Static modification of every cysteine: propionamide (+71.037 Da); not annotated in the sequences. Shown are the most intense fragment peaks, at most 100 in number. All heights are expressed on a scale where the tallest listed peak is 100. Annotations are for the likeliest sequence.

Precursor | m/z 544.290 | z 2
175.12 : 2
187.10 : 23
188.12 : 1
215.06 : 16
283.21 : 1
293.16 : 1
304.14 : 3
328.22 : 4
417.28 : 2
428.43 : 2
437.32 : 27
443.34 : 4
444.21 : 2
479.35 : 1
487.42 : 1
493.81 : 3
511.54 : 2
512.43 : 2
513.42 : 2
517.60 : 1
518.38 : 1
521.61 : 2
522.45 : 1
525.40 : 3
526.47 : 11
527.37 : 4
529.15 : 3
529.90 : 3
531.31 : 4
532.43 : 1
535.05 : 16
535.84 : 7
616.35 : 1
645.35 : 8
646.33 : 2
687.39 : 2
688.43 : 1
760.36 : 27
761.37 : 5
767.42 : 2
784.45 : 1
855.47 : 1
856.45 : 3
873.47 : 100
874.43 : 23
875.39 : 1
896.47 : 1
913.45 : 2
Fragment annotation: 304.14 = y2, 417.28 = y3, 531.31 = y4, 645.35 = y5, 760.36 = y6, 873.47 = y7, 437.32 = y7++, 493.81 = y8++, 215.06 = b2, 328.22 = b3, 443.34 = b4, 784.45 = b7, 913.45 = b8, 856.45 = y7-NH3, 187.10 = a2, 535.05 = parent-H2O++, 444.21 = b4 isotope, 532.43 = y4 isotope, 646.33 = y5 isotope, 761.37 = y6 isotope, 874.43 = y7 isotope
Best hit: TILDNNLER
Conf.: 99%
Mods: none
Monoisotopic mass: 1086.5669 Da
Matched intensity: 82%
Source protein: DUF4132 domain-containing protein (CD630_03400, Q18D80)
Position in protein: 250-258

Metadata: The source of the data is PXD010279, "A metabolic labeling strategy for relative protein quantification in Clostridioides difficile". Sample species: Clostridioides difficile 630. Cytosolic protein from sonicated cells, 14N sample mixed 1:1 with 15N heavy standard, SDS-PAGE with 10 gel slices, in-gel trypsin digestion, iRT peptides; nanoLC C18 80 min gradient, LTQ Orbitrap Velos Pro, top-20 DDA. Experimental condition: strain: 630Δerm; material: cells; extract: cytosolic protein fraction; medium: brain heart infusion (BHI) complex medium; time: late exponential phase; internal standard: 15N-labelled cells grown on 15N-CDCM. Cleavage enzyme: trypsin. Note that the data were acquired on LTQ Orbitrap Velos with CID fragmentation. Fragments were measured at unit resolution, so match them within 0.5 m/z.